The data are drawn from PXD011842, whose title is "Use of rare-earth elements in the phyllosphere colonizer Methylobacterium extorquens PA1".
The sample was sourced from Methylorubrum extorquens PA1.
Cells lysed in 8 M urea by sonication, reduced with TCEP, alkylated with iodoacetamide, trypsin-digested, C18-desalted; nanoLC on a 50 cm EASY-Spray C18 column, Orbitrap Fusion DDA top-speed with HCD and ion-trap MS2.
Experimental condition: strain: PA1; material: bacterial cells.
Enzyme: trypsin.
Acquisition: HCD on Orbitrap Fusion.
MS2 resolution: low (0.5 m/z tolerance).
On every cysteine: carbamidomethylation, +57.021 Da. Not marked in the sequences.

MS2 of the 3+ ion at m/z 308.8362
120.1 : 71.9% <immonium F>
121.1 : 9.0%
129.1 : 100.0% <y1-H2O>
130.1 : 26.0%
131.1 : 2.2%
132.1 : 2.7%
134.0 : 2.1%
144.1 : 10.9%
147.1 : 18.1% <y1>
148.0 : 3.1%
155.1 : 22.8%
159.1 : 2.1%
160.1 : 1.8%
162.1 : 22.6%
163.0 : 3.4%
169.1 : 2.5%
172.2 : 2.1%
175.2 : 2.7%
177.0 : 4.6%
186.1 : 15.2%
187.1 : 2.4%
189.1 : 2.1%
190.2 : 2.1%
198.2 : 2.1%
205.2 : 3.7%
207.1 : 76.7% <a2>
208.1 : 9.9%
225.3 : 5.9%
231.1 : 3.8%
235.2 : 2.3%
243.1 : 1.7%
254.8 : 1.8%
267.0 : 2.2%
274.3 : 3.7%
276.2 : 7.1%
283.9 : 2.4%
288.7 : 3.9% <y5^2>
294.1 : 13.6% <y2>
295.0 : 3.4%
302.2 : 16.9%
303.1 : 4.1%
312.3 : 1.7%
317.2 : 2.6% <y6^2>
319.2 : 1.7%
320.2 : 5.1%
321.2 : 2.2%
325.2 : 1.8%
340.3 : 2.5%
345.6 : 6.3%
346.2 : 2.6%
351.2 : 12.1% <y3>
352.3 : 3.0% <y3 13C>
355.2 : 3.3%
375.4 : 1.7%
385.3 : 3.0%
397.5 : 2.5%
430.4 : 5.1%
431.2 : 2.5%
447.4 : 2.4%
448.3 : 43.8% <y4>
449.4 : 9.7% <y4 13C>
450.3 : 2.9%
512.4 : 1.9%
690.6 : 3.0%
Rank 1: SFGGKPGFK
Est. probability: 99%
Modified residues: none | Calculated monoisotopic mass: 923.4865 Da | Bond coverage: 6 of 8 | Protein match: Pseudouridine synthase (KEC54_21785, A0AAX3WC06) | Species: Methylorubrum extorquens | Neutral mass: 923.487 Da